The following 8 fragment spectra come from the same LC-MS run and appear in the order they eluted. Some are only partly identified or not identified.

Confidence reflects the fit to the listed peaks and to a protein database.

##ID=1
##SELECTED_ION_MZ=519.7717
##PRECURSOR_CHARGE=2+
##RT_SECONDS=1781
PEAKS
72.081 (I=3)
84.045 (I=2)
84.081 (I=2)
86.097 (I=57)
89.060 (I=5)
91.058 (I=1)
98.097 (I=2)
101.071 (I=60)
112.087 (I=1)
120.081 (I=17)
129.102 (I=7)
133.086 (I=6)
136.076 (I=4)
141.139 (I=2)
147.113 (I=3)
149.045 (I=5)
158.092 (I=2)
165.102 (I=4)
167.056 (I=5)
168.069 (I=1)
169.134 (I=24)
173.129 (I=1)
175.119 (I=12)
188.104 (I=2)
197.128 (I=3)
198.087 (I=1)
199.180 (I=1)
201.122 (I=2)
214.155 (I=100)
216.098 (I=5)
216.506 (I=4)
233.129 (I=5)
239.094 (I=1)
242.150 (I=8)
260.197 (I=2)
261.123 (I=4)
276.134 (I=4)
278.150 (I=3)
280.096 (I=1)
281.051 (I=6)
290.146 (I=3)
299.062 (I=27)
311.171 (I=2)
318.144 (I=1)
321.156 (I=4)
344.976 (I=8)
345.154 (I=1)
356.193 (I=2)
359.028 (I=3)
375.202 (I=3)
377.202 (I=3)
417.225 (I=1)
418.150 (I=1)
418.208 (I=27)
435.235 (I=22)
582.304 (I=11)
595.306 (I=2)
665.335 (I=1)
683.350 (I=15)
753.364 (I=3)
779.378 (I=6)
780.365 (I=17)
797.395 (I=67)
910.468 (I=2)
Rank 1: (+57.02)-AINTFPYR
Confidence in the match: fair, 70%
Also possible: anything else - speculative, 30%
Fragment annotation: 86.097 (Imm-L/I) | 101.071 (a1+) | 112.087 (Imm-R-NH3) | 120.081 (Imm-F) | 136.076 (Imm-Y) | 158.092 (y1-NH3+) | 175.119 (y1+) | 188.104 (internal NT-CO) | 198.087 (internal NT-H2O) | 214.155 (a2+) | 216.098 (internal NT) | 233.129 (internal PY-CO) | 242.150 (b2+) | 261.123 (internal PY) | 321.156 (y2-NH3+) | 356.193 (b3+) | 417.225 (y3-H2O+) | 418.208 (y3-NH3+) | 435.235 (y3+) | 582.304 (y4+) | 665.335 (y5-H2O+) | 683.350 (y5+) | 779.378 (y6-H2O+) | 780.365 (y6-NH3+) | 797.395 (y6+)

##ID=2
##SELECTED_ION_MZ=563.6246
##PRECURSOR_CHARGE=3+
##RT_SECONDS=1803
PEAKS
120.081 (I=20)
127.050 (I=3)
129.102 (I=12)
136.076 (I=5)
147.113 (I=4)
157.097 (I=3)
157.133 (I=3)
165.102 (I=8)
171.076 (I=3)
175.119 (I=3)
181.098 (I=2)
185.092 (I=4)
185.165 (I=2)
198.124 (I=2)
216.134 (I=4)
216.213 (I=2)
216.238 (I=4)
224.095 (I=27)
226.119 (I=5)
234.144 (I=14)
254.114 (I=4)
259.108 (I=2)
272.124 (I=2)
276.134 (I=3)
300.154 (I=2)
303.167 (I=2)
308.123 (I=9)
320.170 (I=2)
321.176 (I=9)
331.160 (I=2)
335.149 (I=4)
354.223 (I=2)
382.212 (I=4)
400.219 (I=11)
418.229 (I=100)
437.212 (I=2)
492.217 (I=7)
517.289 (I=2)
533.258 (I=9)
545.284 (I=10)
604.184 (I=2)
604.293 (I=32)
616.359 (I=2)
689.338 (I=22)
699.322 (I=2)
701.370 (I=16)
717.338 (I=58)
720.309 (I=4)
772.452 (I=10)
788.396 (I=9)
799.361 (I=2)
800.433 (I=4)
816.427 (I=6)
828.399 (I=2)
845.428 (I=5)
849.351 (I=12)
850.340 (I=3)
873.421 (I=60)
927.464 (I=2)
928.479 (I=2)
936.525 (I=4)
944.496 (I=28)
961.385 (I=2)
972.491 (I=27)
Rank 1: (+57.02)-DYRPQVGVIADPSSK
Confidence in the match: fair, 75%
Also possible: anything else - speculative, 25%
Fragment annotation: 129.102 (y1-H2O+) | 136.076 (Imm-Y) | 147.113 (y1+) | 157.097 (internal VG) | 185.092 (internal PS) | 198.124 (internal PQ-CO) | 216.134 (y2-H2O+) | 226.119 (internal PQ) | 234.144 (y2+) | 254.114 (internal PSS-H2O) | 272.124 (internal PSS) | 300.154 (internal IAD) | 303.167 (y3-H2O+) | 308.123 (a2+) | 320.170 (internal YR) | 321.176 (y3+) | 400.219 (y4-H2O+) | 418.229 (y4+) | 437.212 (b7++) | 492.217 (b3+) | 533.258 (y5+) | 545.284 (internal YRPQ) | 604.293 (y6+) | 699.322 (b5-H2O+) | 845.428 (a7+) | 873.421 (b7+) | 944.496 (a8+) | 972.491 (b8+)

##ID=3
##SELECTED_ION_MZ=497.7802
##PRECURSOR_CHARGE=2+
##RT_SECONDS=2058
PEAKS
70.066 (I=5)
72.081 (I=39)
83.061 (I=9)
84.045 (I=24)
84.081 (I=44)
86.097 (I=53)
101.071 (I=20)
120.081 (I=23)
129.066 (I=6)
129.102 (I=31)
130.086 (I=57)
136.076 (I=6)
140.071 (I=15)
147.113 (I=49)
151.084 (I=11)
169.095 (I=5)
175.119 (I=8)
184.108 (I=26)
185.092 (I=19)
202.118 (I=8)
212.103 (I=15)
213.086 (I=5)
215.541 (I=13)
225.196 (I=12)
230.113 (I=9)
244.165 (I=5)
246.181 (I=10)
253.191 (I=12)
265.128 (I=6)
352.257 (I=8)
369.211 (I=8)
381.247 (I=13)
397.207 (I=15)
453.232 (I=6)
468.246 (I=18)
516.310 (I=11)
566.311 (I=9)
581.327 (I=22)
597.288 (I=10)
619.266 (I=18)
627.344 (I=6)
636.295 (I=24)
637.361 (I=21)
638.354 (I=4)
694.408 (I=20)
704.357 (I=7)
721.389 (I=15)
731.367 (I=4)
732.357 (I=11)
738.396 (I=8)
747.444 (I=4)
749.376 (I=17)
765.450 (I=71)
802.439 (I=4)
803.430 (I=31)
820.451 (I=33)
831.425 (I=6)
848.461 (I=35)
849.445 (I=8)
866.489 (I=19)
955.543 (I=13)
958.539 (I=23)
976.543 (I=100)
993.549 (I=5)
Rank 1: QTALAELVK with a sodium ion in place of a proton (+21.982 Da); the site is not settled
Confidence in the match: good, 90%
Also possible: none
Fragment annotation: 72.081 (Imm-V) | 84.045 (Imm-Q-NH3) | 84.081 (Imm-K-NH3) | 86.097 (Imm-L/I) | 101.071 (a1+) | 129.102 (y1-H2O+) | 130.086 (y1-NH3+) | 147.113 (y1+) | 202.118 (a2+) | 212.103 (b2-H2O+) | 213.086 (b2-NH3+) | 230.113 (b2+) | 246.181 (y2+) | 397.207 (b4-NH3+) | 468.246 (b5-NH3+) | 581.327 (y5+) | 619.266 (b6-NH3+) | 636.295 (b6+) | 694.408 (y6+) | 721.389 (a7+) | 731.367 (b7-H2O+) | 732.357 (b7-NH3+) | 747.444 (y7-H2O+) | 749.376 (b7+) | 765.450 (y7+) | 831.425 (b8-NH3+) | 866.489 (y8+)

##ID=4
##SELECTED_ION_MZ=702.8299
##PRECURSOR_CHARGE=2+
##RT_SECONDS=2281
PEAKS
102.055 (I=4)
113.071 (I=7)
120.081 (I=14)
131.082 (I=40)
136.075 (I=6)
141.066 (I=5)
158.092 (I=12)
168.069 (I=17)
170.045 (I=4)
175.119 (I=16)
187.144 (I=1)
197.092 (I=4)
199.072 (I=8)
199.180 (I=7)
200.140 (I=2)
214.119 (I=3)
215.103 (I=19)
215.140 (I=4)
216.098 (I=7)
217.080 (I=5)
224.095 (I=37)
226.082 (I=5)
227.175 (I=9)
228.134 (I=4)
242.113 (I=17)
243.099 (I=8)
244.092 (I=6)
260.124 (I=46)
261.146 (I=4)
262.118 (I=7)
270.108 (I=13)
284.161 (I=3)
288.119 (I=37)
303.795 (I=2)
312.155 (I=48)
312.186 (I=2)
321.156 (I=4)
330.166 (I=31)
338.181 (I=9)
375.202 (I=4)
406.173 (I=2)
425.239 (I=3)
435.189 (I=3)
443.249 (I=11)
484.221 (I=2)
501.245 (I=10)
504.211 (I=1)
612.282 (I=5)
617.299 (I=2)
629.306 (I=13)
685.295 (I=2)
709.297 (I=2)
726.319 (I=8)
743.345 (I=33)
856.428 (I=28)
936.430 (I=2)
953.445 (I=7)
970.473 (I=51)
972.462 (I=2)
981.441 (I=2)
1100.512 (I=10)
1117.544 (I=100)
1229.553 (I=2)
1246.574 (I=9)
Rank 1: (+57.02)-TEFNLNQYYR
Confidence in the match: good, 85%
Also possible: anything else - speculative, 15%
Fragment annotation: 102.055 (Imm-E) | 120.081 (Imm-F) | 131.082 (a1+) | 136.075 (Imm-Y) | 158.092 (y1-NH3+) | 175.119 (y1+) | 200.140 (internal NL-CO) | 228.134 (internal NL) | 260.124 (a2+) | 262.118 (internal FN) | 270.108 (b2-H2O+) | 288.119 (b2+) | 321.156 (y2-NH3+) | 338.181 (y2+) | 375.202 (internal FNL) | 406.173 (internal NQY) | 435.189 (b3+) | 484.221 (y3-NH3+) | 501.245 (y3+) | 612.282 (y4-NH3+) | 629.306 (y4+) | 726.319 (y5-NH3+) | 743.345 (y5+) | 856.428 (y6+) | 953.445 (y7-NH3+) | 970.473 (y7+) | 1100.512 (y8-NH3+) | 1117.544 (y8+) | 1229.553 (y9-NH3+) | 1246.574 (y9+)

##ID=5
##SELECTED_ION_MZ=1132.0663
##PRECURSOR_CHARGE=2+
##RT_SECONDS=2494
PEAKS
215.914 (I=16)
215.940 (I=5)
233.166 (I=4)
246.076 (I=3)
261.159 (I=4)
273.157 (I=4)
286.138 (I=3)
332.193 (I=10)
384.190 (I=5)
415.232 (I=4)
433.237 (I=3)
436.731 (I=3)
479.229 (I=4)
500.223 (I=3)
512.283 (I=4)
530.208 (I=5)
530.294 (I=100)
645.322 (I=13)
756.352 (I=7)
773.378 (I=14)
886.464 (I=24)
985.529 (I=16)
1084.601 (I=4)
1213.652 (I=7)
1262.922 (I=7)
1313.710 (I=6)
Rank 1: IFTAGAGM(+15.99)GEVEVVIQDPTGQK
Confidence in the match: good, 90%
Also possible: none
Fragment annotation: 233.166 (a2+) | 261.159 (b2+) | 286.138 (internal GEV) | 332.193 (y3+) | 384.190 (internal PTGQ) | 415.232 (b4-H2O+) | 512.283 (y5-H2O+) | 530.294 (y5+) | 645.322 (y6+) | 756.352 (y7-NH3+) | 773.378 (y7+) | 886.464 (y8+) | 985.529 (y9+) | 1084.601 (y10+) | 1213.652 (y11+)

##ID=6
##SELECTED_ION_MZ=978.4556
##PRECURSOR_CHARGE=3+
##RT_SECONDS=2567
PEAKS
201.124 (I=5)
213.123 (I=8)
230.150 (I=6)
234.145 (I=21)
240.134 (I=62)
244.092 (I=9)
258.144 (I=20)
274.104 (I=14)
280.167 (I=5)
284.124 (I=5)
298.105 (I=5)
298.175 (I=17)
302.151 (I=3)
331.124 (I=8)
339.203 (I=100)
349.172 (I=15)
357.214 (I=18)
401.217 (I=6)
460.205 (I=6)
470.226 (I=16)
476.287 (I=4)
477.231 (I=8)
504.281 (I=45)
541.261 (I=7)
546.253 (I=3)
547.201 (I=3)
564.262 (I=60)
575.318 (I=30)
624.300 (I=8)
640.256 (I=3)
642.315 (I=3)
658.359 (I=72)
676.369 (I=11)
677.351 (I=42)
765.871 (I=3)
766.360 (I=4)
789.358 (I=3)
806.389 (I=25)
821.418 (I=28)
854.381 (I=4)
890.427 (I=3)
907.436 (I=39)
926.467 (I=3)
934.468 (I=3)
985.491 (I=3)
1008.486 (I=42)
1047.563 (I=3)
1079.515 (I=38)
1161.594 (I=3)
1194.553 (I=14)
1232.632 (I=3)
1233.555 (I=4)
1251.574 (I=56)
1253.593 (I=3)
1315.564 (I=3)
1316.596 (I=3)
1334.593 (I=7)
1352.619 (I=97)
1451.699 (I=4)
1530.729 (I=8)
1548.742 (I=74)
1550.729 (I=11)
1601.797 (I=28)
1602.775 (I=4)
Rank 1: (+57.02)-ISVFATYSSGEGEPVTGDATTELSQDSK
Confidence in the match: fair, 75%
Also possible: anything else - speculative, 25%
Fragment annotation: 201.124 (internal VT) | 230.150 (a2+) | 234.145 (y2+) | 240.134 (b2-H2O+) | 244.092 (internal QD) | 258.144 (b2+) | 274.104 (internal SGE) | 280.167 (internal PVT-H2O) | 284.124 (internal GEP) | 298.175 (internal PVT) | 331.124 (internal SQD) | 339.203 (b3-H2O+) | 349.172 (y3+) | 357.214 (b3+) | 460.205 (y4-NH3+) | 470.226 (internal PVTGD) | 476.287 (a4+) | 477.231 (y4+) | 504.281 (b4+) | 541.261 (internal PVTGDA) | 546.253 (y5-H2O+) | 564.262 (y5+) | 575.318 (b5+) | 658.359 (b6-H2O+) | 676.369 (b6+) | 677.351 (y6+) | 765.871 (y15-H2O++) | 766.360 (y15-NH3++) | 789.358 (y7-NH3+) | 806.389 (y7+) | 821.418 (b7-H2O+) | 907.436 (y8+) | 926.467 (b8+) | 1008.486 (y9+) | 1079.515 (y10+) | 1194.553 (y11+) | 1233.555 (y12-H2O+) | 1251.574 (y12+) | 1334.593 (y13-H2O+) | 1352.619 (y13+) | 1451.699 (y14+) | 1530.729 (y15-H2O+) | 1548.742 (y15+)

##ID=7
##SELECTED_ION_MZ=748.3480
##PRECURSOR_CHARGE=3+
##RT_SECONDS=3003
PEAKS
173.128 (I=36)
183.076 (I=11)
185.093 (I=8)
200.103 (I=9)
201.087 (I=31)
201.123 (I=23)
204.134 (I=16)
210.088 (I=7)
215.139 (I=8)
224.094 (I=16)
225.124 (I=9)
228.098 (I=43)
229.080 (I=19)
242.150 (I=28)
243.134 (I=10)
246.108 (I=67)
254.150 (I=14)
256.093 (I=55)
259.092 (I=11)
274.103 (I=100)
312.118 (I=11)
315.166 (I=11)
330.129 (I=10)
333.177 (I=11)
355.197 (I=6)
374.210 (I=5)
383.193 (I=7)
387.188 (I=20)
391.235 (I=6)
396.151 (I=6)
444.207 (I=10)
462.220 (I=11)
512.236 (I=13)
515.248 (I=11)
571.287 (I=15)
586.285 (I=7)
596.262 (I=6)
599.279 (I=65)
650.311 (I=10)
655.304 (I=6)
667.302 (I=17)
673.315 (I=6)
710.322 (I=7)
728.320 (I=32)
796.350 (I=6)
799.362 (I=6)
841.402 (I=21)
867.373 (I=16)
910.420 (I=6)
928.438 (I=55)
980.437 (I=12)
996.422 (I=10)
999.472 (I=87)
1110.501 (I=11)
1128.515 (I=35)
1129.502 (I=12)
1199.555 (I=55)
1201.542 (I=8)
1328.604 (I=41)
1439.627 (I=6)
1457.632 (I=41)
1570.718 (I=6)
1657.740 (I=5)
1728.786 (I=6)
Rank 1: (+57.02)-SELQASLEEAEASLEHEEGK
Confidence in the match: fair, 75%
Also possible: anything else - speculative, 25%
Fragment annotation: 173.128 (internal SL-CO) | 183.076 (internal EA-H2O) | 200.103 (internal QA) | 201.087 (internal EA) | 201.123 (internal SL) | 204.134 (y2+) | 215.139 (internal EL-CO) | 225.124 (internal EL-H2O) | 242.150 (internal LQ) | 243.134 (internal EL) | 246.108 (a2+) | 256.093 (b2-H2O+) | 259.092 (internal EE) | 274.103 (b2+) | 312.118 (internal EEA-H2O) | 315.166 (y3-H2O+) | 330.129 (internal EEA) | 333.177 (y3+) | 387.188 (b3+) | 396.151 (internal EHE) | 444.207 (y4-H2O+) | 462.220 (y4+) | 515.248 (b4+) | 586.285 (b5+) | 599.279 (y5+) | 655.304 (b6-H2O+) | 673.315 (b6+) | 728.320 (y6+) | 841.402 (y7+) | 910.420 (y8-H2O+) | 928.438 (y8+) | 999.472 (y9+) | 1110.501 (y10-H2O+) | 1128.515 (y10+) | 1199.555 (y11+) | 1328.604 (y12+) | 1439.627 (y13-H2O+) | 1457.632 (y13+) | 1570.718 (y14+) | 1657.740 (y15+) | 1728.786 (y16+)

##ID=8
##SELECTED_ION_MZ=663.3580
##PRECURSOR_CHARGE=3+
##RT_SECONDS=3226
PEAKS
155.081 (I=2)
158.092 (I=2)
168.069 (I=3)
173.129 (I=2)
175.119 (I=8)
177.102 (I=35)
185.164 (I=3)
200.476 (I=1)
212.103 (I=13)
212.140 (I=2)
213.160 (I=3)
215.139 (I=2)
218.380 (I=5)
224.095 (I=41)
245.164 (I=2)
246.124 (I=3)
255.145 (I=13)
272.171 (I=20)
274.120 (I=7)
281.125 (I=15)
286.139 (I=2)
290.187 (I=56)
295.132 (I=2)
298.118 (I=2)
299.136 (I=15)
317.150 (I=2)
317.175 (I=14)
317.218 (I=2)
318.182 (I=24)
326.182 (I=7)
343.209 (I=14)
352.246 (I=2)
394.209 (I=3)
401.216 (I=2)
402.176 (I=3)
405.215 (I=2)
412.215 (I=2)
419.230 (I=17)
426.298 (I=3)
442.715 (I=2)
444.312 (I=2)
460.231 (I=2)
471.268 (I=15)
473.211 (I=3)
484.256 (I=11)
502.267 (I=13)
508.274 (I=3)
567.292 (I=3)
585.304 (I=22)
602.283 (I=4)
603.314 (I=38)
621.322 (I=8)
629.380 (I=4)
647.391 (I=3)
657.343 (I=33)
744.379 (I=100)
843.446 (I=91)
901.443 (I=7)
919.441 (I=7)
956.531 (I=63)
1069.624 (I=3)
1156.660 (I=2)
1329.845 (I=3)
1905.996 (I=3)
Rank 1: (+57.02)-FLTTTPNSLLVSWQAPR
Confidence in the match: fair, 70%
Also possible: anything else - speculative, 30%
Fragment annotation: 158.092 (y1-NH3+) | 175.119 (y1+) | 177.102 (a1+) | 185.164 (internal LV-CO) | 212.103 (internal PN) | 213.160 (internal LV) | 215.139 (internal LT) | 246.124 (internal SW-CO) | 255.145 (y2-NH3+) | 272.171 (y2+) | 274.120 (internal SW) | 281.125 (internal PNS-H2O) | 290.187 (a2+) | 299.136 (internal PNS) | 318.182 (b2+) | 326.182 (y3-NH3+) | 343.209 (y3+) | 401.216 (b3-H2O+) | 402.176 (internal SWQ) | 419.230 (b3+) | 471.268 (y4+) | 473.211 (internal SWQA) | 502.267 (b4-H2O+) | 603.314 (b5-H2O+) | 621.322 (b5+) | 657.343 (y5+) | 744.379 (y6+) | 843.446 (y7+) | 901.443 (b8-H2O+) | 919.441 (b8+) | 956.531 (y8+) | 1069.624 (y9+) | 1156.660 (y10+)

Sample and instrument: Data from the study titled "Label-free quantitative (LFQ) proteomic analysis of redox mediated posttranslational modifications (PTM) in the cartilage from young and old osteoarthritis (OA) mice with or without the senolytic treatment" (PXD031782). The biological material was derived from Mus musculus. The study asks whether intra-articular senolytic treatment (UBX0101, a p53/MDM2 interaction inhibitor) changes oxidative post-translational modifications (advanced glycation and lipoxidation end products) and protein abundance in knee joint cartilage of young and aged mice with surgically induced osteoarthritis. Young (10 week) and aged (19 month) male mice received anterior cruciate ligament transection and then vehicle or UBX0101 injections, and cartilage proteins were analysed by label-free proteomics. Recorded for this sample: strain: C57BL/6; material: knee joint cartilage; health: osteoarthritis (anterior cruciate ligament transection). Protease for the digest: trypsin. Acquired on Q Exactive HF.